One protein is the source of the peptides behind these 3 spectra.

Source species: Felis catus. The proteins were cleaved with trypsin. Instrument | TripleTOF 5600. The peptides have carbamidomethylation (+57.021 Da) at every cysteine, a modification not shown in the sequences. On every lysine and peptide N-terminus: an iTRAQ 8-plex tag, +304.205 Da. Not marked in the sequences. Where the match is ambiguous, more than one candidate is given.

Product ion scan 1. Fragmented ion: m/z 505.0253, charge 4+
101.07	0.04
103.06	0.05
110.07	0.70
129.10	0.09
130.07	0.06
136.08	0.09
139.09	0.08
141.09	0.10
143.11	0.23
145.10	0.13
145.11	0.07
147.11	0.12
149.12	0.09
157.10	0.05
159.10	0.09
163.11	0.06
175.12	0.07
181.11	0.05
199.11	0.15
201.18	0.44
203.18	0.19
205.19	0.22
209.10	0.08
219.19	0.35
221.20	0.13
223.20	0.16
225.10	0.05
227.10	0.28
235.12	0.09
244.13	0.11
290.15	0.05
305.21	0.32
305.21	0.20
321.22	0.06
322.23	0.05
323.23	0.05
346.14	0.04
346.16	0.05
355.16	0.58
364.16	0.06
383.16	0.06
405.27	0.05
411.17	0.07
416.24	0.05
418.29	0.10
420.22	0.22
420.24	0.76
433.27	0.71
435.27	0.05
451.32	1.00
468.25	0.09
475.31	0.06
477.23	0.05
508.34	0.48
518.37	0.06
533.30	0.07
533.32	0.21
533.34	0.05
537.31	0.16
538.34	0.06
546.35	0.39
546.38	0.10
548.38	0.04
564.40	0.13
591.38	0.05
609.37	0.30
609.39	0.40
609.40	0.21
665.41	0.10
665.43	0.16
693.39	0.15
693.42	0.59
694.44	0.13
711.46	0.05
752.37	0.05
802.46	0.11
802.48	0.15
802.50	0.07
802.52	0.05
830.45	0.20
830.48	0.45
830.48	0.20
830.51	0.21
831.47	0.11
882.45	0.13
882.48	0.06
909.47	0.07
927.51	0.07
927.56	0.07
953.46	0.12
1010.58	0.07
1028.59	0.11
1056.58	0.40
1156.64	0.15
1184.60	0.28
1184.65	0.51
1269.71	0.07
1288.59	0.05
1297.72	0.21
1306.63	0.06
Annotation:
ion	m/z
immonium H	110.07
tag ion	305.21
b1	420.24
y1	451.32
b2	533.32
y2	564.40
y3-NH3	694.44
y3	711.46
b5	882.45
y5	927.56
b9-H2O	1288.59
b9	1306.63
Potential peptides:
  DLFSDAHSEFLK | 0.99

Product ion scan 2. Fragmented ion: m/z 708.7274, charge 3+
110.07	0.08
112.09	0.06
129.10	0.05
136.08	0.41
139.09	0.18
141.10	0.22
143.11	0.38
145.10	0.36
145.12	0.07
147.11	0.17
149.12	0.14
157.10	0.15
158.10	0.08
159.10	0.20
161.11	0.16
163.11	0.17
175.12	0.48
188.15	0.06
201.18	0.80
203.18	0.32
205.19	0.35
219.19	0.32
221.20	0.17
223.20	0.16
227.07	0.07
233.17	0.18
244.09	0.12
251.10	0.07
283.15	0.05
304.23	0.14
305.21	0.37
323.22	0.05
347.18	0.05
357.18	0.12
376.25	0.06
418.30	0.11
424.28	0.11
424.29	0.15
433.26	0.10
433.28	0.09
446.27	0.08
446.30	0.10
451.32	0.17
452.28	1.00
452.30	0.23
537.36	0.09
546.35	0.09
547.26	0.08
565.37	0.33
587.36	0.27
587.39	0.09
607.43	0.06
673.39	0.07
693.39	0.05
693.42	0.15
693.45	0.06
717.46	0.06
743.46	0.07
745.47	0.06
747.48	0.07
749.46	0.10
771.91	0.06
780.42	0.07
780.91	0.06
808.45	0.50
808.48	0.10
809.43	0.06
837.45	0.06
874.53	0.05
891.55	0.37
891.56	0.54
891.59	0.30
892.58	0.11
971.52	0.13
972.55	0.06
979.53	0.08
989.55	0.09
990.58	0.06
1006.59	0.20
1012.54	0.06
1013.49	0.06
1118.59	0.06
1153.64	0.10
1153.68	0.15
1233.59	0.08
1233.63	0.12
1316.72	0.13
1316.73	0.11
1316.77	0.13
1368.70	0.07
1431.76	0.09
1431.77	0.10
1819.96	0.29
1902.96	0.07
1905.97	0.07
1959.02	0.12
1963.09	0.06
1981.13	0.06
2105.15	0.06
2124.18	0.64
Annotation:
ion	m/z
immonium Y	136.08
y1	175.12
tag ion	305.21
int LQD	357.18
a1	424.29
b1	452.28
a2	537.36
b2	565.37
y2	607.43
b3	693.42
y10-NH3++	771.91
y10++	780.42
b4	808.45
y5-NH3	874.53
y5	891.56
b5	971.52
y6-NH3	989.55
y6	1006.59
b6	1118.59
y7	1153.68
b7	1233.59
y8	1316.73
y9	1431.76
parent	2124.18
Potential peptides:
  FLQDYFDGNLKR | 0.99

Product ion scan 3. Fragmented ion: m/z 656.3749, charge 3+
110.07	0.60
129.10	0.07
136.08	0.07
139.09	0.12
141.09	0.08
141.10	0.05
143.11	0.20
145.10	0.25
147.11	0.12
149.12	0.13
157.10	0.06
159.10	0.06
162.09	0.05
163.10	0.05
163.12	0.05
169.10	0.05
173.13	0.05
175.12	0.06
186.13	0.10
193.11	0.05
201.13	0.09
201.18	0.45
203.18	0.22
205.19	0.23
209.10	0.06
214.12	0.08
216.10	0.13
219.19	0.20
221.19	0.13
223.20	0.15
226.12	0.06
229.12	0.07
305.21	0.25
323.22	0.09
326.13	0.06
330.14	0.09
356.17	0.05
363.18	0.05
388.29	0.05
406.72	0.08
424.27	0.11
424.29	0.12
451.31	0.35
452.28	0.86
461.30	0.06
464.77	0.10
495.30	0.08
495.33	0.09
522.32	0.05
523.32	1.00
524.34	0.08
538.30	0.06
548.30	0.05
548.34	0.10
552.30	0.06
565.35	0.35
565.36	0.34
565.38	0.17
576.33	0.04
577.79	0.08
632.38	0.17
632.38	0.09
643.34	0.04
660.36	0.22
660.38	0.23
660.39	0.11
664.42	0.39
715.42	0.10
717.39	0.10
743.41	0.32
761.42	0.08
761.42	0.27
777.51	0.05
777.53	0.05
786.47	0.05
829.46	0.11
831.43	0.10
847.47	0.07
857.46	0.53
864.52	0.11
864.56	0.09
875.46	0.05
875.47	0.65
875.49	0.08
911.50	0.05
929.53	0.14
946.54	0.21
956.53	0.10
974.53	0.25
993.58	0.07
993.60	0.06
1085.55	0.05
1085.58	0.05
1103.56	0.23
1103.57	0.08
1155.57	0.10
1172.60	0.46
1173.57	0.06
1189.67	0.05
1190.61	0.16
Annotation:
ion	m/z
immonium H	110.07
int NV	214.12
int TN	216.10
tag ion	305.21
a1	424.29
y1	451.31
b1	452.28
a2	495.33
b2	523.32
y2-NH3	548.34
b7++	552.30
y2	565.36
a3	632.38
b9-H2O++	643.34
b3	660.38
y3	664.42
b4-H2O	743.41
b4	761.42
y4	777.51
a5	847.47
b5-H2O	857.46
y5	864.56
b5	875.47
a6	946.54
b6-H2O	956.53
b6	974.53
y6	993.60
b7-H2O	1085.58
b7	1103.57
b8-H2O	1172.60
b8-NH3	1173.57
y8-NH3	1189.67
b8	1190.61
Potential peptides:
  FAHTNVESLVNK | 0.99

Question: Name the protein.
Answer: Protein disulfide-isomerase (PDIA3, A0ABI8ACP4).

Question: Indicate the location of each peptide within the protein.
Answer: DLFSDAHSEFLK (162-173), FAHTNVESLVNK (184-195), FLQDYFDGNLKR (352-363).

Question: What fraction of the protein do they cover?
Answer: 36 out of 505 residues (7%).